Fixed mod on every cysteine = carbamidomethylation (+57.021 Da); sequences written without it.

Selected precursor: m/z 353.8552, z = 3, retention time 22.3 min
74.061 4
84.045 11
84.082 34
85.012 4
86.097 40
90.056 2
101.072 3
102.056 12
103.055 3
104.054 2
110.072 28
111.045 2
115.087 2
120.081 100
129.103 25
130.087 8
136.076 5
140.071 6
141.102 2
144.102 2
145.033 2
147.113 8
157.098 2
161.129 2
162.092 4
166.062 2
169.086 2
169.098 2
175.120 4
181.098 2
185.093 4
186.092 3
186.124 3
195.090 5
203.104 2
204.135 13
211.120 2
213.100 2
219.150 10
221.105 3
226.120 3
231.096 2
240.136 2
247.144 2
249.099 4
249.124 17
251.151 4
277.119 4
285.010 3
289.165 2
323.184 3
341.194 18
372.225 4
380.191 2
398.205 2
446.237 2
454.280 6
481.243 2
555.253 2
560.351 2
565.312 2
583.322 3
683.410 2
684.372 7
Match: VFETEIHGK
Conf.: firm
Chemical formula: C48H74N12O15; Error: +3.9 ppm; Share of listed intensity explained: 79%; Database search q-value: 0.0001; Source protein: Nitrite oxidoreductase subunit B (narH, Q1PZD5); Species: Kuenenia stuttgartiensis; Observed mass: 1058.544 Da; Residues whose order the peaks leave open: V1-F2
Labelled peaks:
147.113 → y1
74.061 → y1^2
204.135 → y2
341.194 → y3
454.280 → y4
583.322 → y5
684.372 → y6
247.144 → b2
129.103 → y1-H2O
130.087 → y1-NH3
186.124 → y2-H2O
323.184 → y3-H2O
565.312 → y5-H2O
398.205 → y7-H2O^2
219.150 → a2
195.090 → int HG
249.124 → int FE-CO
251.151 → int IH
277.119 → int FE
380.191 → int EIH
481.243 → int TEIH
84.045 → Imm-E-H2O
84.082 → Imm-K-NH3
86.097 → Imm-L/I
102.056 → Imm-E
110.072 → Imm-H
120.081 → Imm-F

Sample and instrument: Species listed for the study: Candidatus Kuenenia stuttgartensis and Candidatus Brocadia sapporoensis. Sample details: material: enrichment culture biomass. Peptides were generated by digestion with trypsin. Spectra from Q Exactive, fragmentation method HCD.